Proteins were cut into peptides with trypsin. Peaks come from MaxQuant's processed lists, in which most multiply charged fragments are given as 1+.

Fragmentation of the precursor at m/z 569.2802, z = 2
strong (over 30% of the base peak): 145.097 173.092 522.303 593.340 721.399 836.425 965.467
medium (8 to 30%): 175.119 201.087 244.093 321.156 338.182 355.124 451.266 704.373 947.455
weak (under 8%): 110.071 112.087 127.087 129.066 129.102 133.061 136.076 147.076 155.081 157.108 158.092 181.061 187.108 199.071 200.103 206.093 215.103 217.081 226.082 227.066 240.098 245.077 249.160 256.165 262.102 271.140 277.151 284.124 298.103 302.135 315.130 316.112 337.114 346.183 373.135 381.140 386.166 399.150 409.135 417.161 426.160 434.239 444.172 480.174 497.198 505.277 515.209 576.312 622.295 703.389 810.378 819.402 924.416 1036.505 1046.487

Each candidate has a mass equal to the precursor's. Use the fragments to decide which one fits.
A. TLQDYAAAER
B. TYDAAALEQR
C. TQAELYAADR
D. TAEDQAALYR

D, namely TAEDQAALYR.

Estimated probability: 99%
Peak identities: a2+ at 145.10, b2+ at 173.09, y8+ at 965.47, y7+ at 836.43, y6+ at 721.40, y5+ at 593.34, y4+ at 522.30, y1+ at 175.12, y3+ at 451.27, y2+ at 338.18, y6-NH3+ at 704.37, y8-H2O+ at 947.46, internal EDQ-H2O at 355.12, y2-NH3+ at 321.16, internal AE at 201.09, internal DQ at 244.09, internal ED-H2O at 227.07, y9+ at 1036.51, Imm-Y at 136.08, b3+ at 302.14, b2-H2O+ at 155.08, b3-H2O+ at 284.12, internal DQAA at 386.17, internal DQA at 315.13, y1-NH3+ at 158.09, internal ED at 245.08, y3-NH3+ at 434.24, internal AED at 316.11, b4+ at 417.16, internal EDQ at 373.14, y7-NH3+ at 819.40, internal AAL at 256.17, internal AEDQ at 444.17, b4-H2O+ at 399.15, y4-NH3+ at 505.28, internal AED-H2O at 298.10, internal ED-CO at 217.08, internal QAA at 271.14, internal QA at 200.10, Imm-R-NH3 at 112.09, y1-H2O+ at 157.11, y5-NH3+ at 576.31